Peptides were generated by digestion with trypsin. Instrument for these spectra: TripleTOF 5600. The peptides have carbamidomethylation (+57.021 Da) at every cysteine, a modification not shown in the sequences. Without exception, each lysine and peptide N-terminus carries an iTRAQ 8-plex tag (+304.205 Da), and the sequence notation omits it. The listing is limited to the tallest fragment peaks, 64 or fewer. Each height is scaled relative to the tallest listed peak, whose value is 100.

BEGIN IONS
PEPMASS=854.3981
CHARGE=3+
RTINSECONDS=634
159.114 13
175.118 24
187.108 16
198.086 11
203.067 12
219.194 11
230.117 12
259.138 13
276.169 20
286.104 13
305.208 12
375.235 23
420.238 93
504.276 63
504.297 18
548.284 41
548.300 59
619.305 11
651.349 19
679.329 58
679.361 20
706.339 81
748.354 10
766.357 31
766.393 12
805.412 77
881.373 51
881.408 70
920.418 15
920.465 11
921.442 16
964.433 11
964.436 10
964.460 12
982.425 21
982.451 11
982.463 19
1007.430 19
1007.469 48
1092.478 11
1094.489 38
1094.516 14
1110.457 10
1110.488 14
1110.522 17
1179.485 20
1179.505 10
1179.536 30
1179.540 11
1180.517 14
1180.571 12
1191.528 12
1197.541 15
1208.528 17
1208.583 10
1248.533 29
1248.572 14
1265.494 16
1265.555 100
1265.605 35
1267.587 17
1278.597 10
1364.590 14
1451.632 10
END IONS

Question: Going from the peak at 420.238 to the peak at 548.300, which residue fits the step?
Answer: For a gap of 128.062, the match is glutamine (Q), with residue mass 128.059.

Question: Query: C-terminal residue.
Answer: R = arginine.

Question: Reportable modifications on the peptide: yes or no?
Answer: Modifications to report: none.

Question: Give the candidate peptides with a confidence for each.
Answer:
- DQMSDTQSVGNSSDVSDEVTR (99%)

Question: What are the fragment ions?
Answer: {"int. SV-CO": 159.11, "y1": 175.12, "int. SV": 187.11, "int. SD": 203.07, "y2-NH3": 259.14, "y2": 276.17, "y3": 375.24, "b1": 420.24, "y4": 504.28, "b2": 548.30, "y5": 619.31, "a3": 651.35, "b3": 679.33, "y6": 706.34, "b4-H2O": 748.35, "b4": 766.36, "y7": 805.41, "b5": 881.41, "y8": 920.42, "b6-H2O": 964.44, "b6": 982.45, "y19++": 1007.43, "y9": 1007.47, "b7-H2O": 1092.48, "y10": 1094.49, "b7": 1110.49, "b8-H2O": 1179.54, "b8-NH3": 1180.52, "y11-NH3": 1191.53, "b8": 1197.54, "y11": 1208.53, "y12-NH3": 1248.53, "y12": 1265.56, "b9-H2O": 1278.60}

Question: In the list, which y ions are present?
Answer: y1, y2, y3, y4, y5, y6, y7, y8, y9, y10, y11, y12 and y19.

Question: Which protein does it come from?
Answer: Peroxisomal membrane protein PEX14 (Ahy_A01g001958, A0A445EPS2), residues 619 to 639; the same sequence is also encoded elsewhere (other genes: 1).

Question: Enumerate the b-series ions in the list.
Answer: b1, b2, b3, b4, b5, b6, b7 and b8.